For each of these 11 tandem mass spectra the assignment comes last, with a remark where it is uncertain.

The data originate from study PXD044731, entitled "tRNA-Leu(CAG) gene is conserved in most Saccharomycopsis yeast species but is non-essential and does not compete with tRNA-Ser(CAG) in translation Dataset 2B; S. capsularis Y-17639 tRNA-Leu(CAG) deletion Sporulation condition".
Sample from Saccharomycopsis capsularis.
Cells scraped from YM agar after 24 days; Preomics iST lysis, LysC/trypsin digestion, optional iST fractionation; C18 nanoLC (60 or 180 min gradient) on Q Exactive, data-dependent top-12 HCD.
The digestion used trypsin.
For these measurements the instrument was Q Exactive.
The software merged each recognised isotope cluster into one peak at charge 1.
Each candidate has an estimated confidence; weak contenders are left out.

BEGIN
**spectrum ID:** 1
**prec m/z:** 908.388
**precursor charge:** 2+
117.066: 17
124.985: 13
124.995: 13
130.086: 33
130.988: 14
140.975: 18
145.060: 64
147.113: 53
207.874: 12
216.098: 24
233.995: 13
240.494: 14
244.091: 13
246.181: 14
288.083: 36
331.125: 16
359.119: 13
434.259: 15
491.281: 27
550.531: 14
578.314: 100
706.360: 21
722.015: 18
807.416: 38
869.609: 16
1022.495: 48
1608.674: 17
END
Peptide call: no peptide assigned

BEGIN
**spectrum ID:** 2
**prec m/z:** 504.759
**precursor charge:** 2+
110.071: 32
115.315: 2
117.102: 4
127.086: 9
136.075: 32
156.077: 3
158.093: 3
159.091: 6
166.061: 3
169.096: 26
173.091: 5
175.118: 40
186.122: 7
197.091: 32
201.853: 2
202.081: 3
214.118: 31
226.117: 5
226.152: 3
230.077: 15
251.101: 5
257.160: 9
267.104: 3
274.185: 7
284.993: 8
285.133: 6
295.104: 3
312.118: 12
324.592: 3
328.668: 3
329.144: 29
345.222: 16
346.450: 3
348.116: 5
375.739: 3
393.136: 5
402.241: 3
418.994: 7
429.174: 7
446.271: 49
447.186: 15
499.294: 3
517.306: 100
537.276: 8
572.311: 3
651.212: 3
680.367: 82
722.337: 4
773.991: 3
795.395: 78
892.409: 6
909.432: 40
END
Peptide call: VNDYATAVR, 99%
Peak labels:
imm(Y): 136.075
y1-17: 158.093
internal AT: 173.091
y1: 175.118
a2: 186.122
b2-17: 197.091
internal ND-28: 202.081
b2: 214.118
internal ND: 230.077
y2-17: 257.160
y2: 274.185
b3-17: 312.118
b3: 329.144
y3: 345.222
internal NDY: 393.136
y4: 446.271
y5-18: 499.294
y5: 517.306
y6: 680.367
y7: 795.395
y8-17: 892.409
y8: 909.432

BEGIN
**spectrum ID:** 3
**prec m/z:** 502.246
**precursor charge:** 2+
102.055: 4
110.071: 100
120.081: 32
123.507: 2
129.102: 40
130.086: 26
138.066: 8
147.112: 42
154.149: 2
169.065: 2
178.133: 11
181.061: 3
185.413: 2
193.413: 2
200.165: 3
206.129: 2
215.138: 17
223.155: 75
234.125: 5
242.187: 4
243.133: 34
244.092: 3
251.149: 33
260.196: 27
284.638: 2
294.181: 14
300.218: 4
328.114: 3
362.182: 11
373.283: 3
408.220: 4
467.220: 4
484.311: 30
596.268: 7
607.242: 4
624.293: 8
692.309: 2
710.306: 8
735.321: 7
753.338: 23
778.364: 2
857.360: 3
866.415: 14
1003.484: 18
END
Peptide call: HLENSEFK, 90%
Peak labels:
imm(E): 102.055
imm(H): 110.071
imm(F): 120.081
y1-18: 129.102
y1-17: 130.086
y1: 147.112
internal LE-28: 215.138
a2: 223.155
internal LE: 243.133
internal EN: 244.092
b2: 251.149
y2: 294.181
b3-18: 362.182
y5: 624.293
b6: 710.306
y6-18: 735.321
y6: 753.338
y7: 866.415
p: 1003.484

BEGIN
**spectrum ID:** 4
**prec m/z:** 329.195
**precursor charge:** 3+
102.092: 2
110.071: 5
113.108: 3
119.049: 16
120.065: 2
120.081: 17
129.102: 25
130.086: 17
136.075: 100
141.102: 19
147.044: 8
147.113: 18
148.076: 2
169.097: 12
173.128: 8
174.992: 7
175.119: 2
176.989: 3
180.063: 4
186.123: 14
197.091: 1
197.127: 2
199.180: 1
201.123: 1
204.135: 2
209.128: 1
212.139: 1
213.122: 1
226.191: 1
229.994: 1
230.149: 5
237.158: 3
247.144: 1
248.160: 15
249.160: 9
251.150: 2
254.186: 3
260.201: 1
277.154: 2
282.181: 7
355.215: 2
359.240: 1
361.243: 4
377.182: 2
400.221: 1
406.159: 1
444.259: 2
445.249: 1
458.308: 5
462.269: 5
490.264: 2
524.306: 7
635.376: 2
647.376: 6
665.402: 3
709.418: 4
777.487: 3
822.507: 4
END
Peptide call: unknown

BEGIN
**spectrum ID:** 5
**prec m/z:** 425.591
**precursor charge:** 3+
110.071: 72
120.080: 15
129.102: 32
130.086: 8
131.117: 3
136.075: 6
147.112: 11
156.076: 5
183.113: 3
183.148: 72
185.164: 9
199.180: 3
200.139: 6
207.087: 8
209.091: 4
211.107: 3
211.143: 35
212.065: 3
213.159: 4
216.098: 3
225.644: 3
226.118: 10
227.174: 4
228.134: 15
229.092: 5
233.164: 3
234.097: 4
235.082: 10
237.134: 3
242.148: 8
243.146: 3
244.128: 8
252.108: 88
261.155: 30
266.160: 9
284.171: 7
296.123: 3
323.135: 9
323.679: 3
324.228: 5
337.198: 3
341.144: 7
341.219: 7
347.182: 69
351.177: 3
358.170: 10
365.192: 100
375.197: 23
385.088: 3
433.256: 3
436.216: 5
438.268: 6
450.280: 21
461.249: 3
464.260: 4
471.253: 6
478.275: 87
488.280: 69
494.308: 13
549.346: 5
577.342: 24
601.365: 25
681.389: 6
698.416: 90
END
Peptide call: not identified

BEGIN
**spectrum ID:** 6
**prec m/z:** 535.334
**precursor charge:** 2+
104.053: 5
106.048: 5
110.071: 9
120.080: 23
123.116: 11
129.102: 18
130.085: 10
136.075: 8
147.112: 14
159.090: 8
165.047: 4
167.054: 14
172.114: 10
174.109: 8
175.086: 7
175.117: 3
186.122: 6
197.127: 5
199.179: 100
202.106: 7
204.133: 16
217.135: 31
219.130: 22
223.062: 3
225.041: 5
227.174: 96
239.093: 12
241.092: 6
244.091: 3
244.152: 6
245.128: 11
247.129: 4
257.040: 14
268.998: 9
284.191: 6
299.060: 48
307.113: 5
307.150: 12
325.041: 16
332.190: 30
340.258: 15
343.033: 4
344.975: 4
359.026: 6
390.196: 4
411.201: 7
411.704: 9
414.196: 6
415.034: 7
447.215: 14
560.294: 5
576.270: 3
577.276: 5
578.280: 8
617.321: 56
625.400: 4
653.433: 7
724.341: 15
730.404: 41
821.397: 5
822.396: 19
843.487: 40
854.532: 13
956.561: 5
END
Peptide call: ILILGLDGAGK, 99%
Peak labels:
y1-18: 129.102
y1-17: 130.085
y1: 147.112
y2-18: 186.122
a2: 199.179
y2: 204.133
b2: 227.174
internal DGA: 244.091
y4: 332.190
b3: 340.258
y5: 447.215
y6: 560.294
y7: 617.321
y8: 730.404
y9: 843.487

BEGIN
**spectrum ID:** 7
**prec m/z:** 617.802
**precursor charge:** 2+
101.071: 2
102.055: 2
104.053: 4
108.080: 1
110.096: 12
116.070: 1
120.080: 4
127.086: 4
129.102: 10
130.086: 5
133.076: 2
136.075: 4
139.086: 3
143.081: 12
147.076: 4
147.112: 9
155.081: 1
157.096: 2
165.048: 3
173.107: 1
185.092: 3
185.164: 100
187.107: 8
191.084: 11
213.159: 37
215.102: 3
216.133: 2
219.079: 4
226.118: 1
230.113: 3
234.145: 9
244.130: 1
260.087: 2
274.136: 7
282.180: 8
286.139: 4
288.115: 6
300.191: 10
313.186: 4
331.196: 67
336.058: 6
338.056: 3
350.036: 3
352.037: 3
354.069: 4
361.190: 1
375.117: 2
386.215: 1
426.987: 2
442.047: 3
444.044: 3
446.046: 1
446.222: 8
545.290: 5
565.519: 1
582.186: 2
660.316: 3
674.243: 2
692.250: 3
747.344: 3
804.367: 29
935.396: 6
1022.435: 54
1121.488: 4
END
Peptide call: unidentified

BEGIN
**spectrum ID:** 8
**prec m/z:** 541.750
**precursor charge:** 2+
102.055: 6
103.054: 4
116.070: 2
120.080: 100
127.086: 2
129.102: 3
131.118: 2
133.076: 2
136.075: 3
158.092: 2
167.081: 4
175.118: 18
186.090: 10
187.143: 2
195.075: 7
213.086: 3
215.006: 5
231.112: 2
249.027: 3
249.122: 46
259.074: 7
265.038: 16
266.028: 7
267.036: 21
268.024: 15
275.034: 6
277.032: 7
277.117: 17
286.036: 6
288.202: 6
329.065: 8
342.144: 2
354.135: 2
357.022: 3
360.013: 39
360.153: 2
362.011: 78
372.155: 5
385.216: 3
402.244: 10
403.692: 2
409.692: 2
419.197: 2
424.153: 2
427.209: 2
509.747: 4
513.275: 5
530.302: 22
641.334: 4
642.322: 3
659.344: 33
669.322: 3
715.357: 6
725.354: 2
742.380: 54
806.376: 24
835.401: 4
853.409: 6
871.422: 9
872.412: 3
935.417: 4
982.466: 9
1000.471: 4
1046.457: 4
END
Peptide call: FEM[+15.9949]EQNLR, 99%
Peak labels:
imm(E): 102.055
imm(F): 120.080
y1-17: 158.092
y1: 175.118
a2: 249.122
b2: 277.117
y2: 288.202
b3-64: 360.153
y3-17: 385.216
y3: 402.244
y6^2+: 403.692
b3: 424.153
p-64^2+: 509.747
y4-17: 513.275
y4: 530.302
y5-18: 641.334
y5-17: 642.322
y5: 659.344
y6-64: 742.380
y6: 806.376
y7-64: 871.422
y7: 935.417

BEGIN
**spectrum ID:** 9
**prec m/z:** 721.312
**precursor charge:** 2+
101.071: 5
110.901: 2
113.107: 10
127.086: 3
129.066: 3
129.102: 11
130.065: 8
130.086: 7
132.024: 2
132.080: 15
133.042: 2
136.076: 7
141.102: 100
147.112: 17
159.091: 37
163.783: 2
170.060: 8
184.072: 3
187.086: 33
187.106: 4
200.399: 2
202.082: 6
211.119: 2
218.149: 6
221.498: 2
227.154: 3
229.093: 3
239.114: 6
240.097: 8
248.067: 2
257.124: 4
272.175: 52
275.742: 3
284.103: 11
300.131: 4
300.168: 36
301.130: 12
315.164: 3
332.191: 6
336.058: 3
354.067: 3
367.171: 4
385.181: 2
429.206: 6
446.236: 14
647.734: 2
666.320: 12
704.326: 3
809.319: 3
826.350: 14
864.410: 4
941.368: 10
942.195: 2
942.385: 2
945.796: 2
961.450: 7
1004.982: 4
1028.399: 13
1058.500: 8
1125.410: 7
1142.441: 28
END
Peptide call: no confident match

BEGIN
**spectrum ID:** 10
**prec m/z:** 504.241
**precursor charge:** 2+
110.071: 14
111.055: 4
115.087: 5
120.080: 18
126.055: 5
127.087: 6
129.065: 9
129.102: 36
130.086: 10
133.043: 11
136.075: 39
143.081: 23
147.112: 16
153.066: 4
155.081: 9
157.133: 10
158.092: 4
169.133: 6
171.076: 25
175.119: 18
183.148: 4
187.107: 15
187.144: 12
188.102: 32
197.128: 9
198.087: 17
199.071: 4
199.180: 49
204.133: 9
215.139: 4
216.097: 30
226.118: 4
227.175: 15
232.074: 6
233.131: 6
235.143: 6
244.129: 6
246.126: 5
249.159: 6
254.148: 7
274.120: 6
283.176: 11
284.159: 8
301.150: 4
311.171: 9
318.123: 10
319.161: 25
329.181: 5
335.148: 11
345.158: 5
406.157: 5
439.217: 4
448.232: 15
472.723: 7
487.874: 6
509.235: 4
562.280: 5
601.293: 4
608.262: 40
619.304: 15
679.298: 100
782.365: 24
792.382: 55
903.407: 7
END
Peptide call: NTLAC[+57.0215]LC[+57.0215]R, 95%
Peak labels:
imm(C(cam)): 133.043
y1-17: 158.092
y1: 175.119
a2: 188.102
b2-18: 198.087
b2-17: 199.071
b2: 216.097
b3-18: 311.171
y2-17: 318.123
b3: 329.181
y2: 335.148
internal LAC[+57.0215]: 345.158
y3: 448.232
y4: 608.262
y5: 679.298
y6: 792.382

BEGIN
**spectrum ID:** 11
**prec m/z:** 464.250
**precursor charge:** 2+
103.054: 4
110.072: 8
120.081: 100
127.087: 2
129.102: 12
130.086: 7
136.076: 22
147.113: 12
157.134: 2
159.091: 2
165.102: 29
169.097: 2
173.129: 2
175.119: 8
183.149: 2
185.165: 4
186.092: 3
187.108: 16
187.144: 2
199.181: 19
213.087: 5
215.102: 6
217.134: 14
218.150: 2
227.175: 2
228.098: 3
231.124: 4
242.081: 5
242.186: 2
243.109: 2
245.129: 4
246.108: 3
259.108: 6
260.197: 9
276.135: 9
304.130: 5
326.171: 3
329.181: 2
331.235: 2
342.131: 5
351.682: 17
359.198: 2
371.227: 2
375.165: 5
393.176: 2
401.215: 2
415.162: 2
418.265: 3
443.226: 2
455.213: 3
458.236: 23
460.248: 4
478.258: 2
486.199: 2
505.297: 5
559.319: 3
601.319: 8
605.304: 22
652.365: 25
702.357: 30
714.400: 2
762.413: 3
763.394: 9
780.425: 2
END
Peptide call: FQFSSALK, 99%
Peak labels:
imm(F): 120.081
y1-18: 129.102
y1-17: 130.086
y1: 147.113
internal SSA-18: 228.098
y2-18: 242.186
internal SSA: 246.108
b2-17: 259.108
y2: 260.197
b2: 276.135
y3: 331.235
internal FSSA: 393.176
y4: 418.265
y5: 505.297
y6: 652.365
y7-18: 762.413
y7-17: 763.394
y7: 780.425